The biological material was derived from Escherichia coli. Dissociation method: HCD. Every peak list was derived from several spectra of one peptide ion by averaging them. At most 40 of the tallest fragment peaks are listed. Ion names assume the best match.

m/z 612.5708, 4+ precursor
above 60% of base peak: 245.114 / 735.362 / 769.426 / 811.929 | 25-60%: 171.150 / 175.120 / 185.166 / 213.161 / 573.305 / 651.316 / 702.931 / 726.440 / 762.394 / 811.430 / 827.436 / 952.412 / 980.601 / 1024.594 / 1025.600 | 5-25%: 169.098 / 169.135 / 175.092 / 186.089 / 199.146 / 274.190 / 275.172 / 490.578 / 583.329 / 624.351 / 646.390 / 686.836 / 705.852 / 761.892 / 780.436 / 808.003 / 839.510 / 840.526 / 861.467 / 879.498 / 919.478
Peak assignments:
ion	m/z
y1 +R	175.120
y12^2	651.316
y13^2 +A	686.836
y14^2 +P	735.362
y14^3	490.578
b8	780.436
b9 +V	879.498
Assignment: AQGIELPAVVPAGPDNPMGHHAIR - 90%
Mods: none | Cleavages seen: 6 of 23 | Stretches of unproven order: A1-A8, G13-I23